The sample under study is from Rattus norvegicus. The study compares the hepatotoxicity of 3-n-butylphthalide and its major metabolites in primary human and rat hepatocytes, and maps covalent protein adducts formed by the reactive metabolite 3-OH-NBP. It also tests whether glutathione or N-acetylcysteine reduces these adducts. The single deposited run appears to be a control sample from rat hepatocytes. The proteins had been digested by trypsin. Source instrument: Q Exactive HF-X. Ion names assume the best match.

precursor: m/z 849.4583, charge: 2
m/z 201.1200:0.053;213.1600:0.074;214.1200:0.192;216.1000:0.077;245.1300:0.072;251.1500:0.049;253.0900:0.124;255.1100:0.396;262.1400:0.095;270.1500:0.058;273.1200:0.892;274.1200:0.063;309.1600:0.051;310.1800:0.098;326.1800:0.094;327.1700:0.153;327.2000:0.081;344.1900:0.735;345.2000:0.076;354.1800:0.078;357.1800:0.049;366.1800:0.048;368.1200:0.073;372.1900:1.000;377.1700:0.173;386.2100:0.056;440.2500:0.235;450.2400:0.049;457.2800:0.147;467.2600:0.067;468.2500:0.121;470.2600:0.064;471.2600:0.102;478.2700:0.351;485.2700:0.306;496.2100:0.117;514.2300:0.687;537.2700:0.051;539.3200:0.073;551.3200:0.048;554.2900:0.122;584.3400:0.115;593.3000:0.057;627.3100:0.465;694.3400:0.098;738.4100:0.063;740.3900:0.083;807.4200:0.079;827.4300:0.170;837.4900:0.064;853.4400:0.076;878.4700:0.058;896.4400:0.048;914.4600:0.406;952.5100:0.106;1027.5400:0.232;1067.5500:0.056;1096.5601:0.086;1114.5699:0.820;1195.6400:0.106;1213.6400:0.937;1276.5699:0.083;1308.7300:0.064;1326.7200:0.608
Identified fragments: internal-VI at 213.1600; internal-NV at 214.1200; internal-TN at 216.1000; internal-LH at 251.1500; b3-H2O at 255.1100; y2 at 262.1400; b3 at 273.1200; internal-NVI at 327.2000; a4 at 344.1900; b4-H2O at 354.1800; internal-LHD at 366.1800; internal-HDD at 368.1200; b4 at 372.1900; y3 at 377.1700; a5 at 457.2800; b5-H2O at 467.2600; b5-NH3 at 468.2500; b5 at 485.2700; y4-H2O at 496.2100; y4 at 514.2300; b6 at 584.3400; y5 at 627.3100; y6 at 740.3900; y7 at 827.4300; y8-H2O at 896.4400; y8 at 914.4600; y9 at 1027.5400; y10-H2O at 1096.5601; y10 at 1114.5699; y11-H2O at 1195.6400; y11 at 1213.6400; y12-H2O at 1308.7300; y12 at 1326.7200
Best hit: GTNVIVSLSSILHDDK
Reliability: 99%
Other candidates: n/a
Mods: none; Monoisotopic mass: 1696.8996 Da; Explained intensity: 77%; Backbone bonds with an ion: 12 of 15; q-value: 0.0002; Protein match: Cytochrome P450 2C11 (Cyp2c11, P08683)